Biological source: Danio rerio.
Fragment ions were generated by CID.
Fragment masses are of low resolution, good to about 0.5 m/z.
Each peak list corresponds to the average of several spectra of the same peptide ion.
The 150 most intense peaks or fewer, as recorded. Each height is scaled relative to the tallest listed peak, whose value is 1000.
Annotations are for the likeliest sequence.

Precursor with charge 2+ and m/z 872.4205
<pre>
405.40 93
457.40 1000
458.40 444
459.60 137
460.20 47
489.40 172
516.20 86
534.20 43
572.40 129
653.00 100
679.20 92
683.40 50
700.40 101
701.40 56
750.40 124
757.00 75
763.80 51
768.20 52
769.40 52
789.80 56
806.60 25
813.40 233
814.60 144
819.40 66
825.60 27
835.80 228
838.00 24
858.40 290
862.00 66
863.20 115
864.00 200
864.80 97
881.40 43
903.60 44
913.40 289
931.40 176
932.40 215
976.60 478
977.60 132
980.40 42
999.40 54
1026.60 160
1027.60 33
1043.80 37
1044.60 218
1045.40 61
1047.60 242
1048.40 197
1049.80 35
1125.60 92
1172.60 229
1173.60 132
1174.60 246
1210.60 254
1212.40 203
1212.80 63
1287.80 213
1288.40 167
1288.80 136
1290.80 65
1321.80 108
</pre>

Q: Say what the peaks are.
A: b4 at 405.40, y4 at 457.40, b5-H2O at 516.20, b5 at 534.20, y5 at 572.40, b6-H2O at 679.20, y6-NH3 at 683.40, y6 at 700.40, y6 isotope at 701.40, b7-H2O at 750.40, y7 at 813.40, y7 isotope at 814.60, b8-H2O at 913.40, b8 at 931.40, y8 at 976.60, y8 isotope at 977.60, b9-H2O at 1026.60, b9-H2O isotope at 1027.60, b9 at 1044.60, b9 isotope at 1045.40, y9 at 1047.60, y9 isotope at 1048.40, b10 at 1172.60, b10 isotope at 1173.60, y10 at 1210.60, b11 at 1287.80

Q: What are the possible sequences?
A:
#1 ALGYEYAYLQDPGQR: 0.99

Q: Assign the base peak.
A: m/z 457.40 is due to y4, that is, the last 4 residues (PGQR), charge 1+.

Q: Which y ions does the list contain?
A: y4, y5, y6, y7, y8, y9 and y10.

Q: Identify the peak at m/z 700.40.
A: It is y6 at m/z 700.40: the last 6 residues (QDPGQR), charge 1+.